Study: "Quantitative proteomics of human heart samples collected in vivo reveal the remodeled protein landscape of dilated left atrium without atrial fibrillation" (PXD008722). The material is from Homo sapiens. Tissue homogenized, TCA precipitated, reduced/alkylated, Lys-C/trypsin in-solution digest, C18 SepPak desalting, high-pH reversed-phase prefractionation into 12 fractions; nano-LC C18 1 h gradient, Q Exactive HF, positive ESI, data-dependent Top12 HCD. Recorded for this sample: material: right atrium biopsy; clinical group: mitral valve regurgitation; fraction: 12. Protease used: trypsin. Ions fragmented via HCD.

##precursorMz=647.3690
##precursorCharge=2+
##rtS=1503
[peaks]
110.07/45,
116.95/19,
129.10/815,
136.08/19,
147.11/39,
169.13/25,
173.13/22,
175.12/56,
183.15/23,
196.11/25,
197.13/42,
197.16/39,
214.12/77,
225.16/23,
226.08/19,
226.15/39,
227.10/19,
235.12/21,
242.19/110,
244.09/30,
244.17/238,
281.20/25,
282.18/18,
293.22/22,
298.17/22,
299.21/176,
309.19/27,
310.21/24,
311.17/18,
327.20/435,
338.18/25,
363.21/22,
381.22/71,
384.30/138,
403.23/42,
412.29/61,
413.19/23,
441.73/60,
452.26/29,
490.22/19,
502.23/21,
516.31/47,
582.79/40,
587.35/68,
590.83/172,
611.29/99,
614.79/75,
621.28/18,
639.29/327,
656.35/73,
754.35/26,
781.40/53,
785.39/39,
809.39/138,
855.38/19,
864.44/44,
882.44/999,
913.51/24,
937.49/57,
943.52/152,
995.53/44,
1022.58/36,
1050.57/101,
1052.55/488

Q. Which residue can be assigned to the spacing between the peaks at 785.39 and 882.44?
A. The gap comes to 97.05. The residue that fits is proline (P), residue mass 97.05.

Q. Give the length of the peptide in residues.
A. The peptide is 12 residues long.

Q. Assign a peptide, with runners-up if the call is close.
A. IKGLPEGFAHPK
Probability correct: 99%

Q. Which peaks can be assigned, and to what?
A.
| m/z | ion |
|---|---|
| 110.07 | Imm-H |
| 129.10 | y1-H2O |
| 147.11 | y1 |
| 225.16 | b2-NH3 |
| 226.15 | y2-H2O |
| 227.10 | int PE |
| 235.12 | int HP |
| 242.19 | b2 |
| 244.17 | y2 |
| 281.20 | b3-H2O |
| 282.18 | b3-NH3 |
| 299.21 | b3 |
| 363.21 | y3-H2O |
| 381.22 | y3 |
| 384.30 | a4 |
| 412.29 | b4 |
| 413.19 | int GFAH |
| 441.73 | y8 2+ |
| 452.26 | y4 |
| 502.23 | int PEGFA |
| 590.83 | y11 2+ |
| 639.29 | int PEGFAH |
| 656.35 | y6 |
| 785.39 | y7 |
| 864.44 | y8-H2O |
| 882.44 | y8 |
| 913.51 | b9 |
| 995.53 | y9 |
| 1022.58 | a10 |
| 1050.57 | b10 |
| 1052.55 | y10 |

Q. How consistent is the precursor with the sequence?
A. Calc. m/z 647.3693, error -0.5 ppm.

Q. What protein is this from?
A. Sulfide:quinone oxidoreductase, mitochondrial (SQOR, Q9Y6N5), residues 154 to 165.

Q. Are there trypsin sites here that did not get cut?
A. No cut occurred after K2, so the count is 1.

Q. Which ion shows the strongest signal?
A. m/z 882.44: y8, the last 8 residues (PEGFAHPK), charge 1+.